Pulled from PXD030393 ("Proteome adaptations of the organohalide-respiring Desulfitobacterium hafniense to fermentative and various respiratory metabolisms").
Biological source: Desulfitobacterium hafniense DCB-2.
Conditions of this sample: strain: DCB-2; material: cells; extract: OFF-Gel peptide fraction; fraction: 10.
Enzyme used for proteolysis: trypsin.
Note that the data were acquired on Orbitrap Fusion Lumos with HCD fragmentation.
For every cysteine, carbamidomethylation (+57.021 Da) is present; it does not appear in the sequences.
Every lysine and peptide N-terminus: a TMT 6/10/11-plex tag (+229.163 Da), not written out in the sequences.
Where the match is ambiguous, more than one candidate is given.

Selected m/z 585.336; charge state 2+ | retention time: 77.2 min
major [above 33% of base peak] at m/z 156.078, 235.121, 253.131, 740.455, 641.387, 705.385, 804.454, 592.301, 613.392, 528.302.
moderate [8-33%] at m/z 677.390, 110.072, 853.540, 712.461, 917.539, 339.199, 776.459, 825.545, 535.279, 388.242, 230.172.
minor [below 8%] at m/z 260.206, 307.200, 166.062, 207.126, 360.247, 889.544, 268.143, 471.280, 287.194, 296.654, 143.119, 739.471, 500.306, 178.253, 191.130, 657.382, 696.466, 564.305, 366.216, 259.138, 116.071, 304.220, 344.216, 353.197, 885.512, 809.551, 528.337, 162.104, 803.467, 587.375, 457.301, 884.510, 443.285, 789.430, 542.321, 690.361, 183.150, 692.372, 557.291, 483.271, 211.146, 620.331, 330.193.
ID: GTM[Oxidation]GIVLPH, probability 99%
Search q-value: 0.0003
Protein match: site-specific DNA-methyltransferase (adenine-specific) (Dhaf_3954, B8FSH9)
Position in protein: 345-353
Protein's organism: Desulfitobacterium hafniense
Precursor neutral mass: 1168.657 Da
Stretches of unproven order: none
What each peak is: y1 = 156.078; y2 = 253.131; y3 = 366.216; b1 = 287.194; b2 = 388.242; b3 = 535.279; b4 = 592.301; b5 = 705.385; b6 = 804.454; b7 = 917.539; y2-H2O = 235.121; b3-CH4SO = 471.280; b4-CH4SO = 528.302; b5-CH4SO = 641.387; b6-CH4SO = 740.455; b7-CH4SO = 853.540; a2 = 360.247; a4 = 564.305; a5 = 677.390; a6 = 776.459; a7 = 889.544; internal LP-CO = 183.150; internal LP = 211.146; immonium H = 110.072; tag ion = 230.172